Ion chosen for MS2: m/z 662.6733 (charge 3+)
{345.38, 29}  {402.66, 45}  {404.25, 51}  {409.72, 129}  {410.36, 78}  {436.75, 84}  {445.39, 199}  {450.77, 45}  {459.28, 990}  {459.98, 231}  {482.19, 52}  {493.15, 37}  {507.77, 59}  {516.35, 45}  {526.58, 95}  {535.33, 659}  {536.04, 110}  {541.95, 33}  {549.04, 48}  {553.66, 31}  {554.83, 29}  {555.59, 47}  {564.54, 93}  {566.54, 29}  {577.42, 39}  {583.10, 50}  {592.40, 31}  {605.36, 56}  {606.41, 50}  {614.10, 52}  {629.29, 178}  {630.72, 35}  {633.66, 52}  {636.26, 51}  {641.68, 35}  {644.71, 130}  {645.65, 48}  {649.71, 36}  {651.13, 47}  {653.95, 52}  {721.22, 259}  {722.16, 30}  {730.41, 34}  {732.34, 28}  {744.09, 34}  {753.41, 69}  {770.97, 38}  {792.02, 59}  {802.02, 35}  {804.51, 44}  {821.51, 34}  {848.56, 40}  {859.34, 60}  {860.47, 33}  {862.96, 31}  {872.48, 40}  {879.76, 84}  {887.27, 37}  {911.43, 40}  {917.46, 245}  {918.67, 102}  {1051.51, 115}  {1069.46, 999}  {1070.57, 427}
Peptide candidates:
#1 DIVHQQPVPLETFYN[Deamidated]GK | probable
PTMs: deamidation on N15 | Molecular formula: C91H136N22O28 | Calculated mass: 1984.9894 Da | Bond coverage: 9 of 16 | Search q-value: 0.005 | Protein: Chaperone protein DnaJ, putative (30J2.30, Q585V4) | Protein positions: 108-124 | Protein's organism: Trypanosoma brucei | Neutral mass: 1984.998 Da
Marked peaks:
* 482.19 = y4
* 629.29 = y5
* 730.41 = y6
* 859.34 = y7
* 1069.46 = y9
* 535.33 = y9^2
* 879.76 = y15^2
* 721.22 = b6
* 409.72 = b7^2
* 917.46 = b8
* 459.28 = b8^2
* 507.77 = b9^2
* 564.54 = b10^2
* 1051.51 = y9-H2O
* 722.16 = b6 M+1
* 860.47 = y7 M+1
* 1070.57 = y9 M+1

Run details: The sample originates from Trypanosoma brucei. Experimental condition: material: cell lysate; treatment: affinity pull-down with TbUMSBP2 bait; extract: high-salt eluate, SDS-PAGE gel band, tryptic digest. For digestion, trypsin was used. MS instrument: LTQ Orbitrap | fragmentation: CID. Expect fragment mass errors of up to 0.5 m/z.